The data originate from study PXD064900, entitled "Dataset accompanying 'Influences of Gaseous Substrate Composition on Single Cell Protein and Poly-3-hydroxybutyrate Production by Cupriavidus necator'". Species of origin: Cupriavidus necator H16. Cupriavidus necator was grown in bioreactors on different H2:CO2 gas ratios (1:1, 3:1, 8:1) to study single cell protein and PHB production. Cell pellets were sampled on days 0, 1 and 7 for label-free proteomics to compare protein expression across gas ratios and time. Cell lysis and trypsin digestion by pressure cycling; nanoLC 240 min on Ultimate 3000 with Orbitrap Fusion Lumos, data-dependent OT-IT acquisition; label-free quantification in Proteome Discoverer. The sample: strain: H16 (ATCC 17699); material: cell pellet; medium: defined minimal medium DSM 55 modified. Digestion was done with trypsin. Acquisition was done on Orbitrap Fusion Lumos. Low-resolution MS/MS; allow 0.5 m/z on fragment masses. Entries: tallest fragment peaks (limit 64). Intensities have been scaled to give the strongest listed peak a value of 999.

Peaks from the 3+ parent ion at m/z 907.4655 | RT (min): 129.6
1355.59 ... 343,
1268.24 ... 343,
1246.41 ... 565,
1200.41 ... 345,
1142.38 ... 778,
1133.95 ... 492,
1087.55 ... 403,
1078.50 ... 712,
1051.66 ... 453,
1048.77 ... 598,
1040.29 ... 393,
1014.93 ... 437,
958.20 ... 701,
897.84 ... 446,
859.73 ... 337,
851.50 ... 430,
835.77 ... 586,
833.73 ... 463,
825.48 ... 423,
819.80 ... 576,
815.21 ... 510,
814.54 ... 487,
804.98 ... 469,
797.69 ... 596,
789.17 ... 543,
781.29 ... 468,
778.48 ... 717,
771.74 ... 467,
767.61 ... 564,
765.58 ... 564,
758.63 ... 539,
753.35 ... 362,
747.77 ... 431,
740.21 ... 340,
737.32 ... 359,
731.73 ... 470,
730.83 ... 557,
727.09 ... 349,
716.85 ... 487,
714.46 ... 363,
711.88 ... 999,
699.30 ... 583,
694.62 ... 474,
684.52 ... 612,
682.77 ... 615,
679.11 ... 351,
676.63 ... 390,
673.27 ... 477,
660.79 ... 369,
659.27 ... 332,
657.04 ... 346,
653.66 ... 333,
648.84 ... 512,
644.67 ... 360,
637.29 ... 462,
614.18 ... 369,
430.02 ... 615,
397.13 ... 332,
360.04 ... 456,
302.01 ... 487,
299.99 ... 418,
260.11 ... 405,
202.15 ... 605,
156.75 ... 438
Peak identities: 753.35 [y6]; 711.88 [y15++]; 747.77 [y16++]
Putative peptide: GVM[+15.9949]SGQAAAPAQAAAAGAGGGELGLLPWPK
How sure: weak
Runners-up: none found
Neutral mass: 2719.375 Da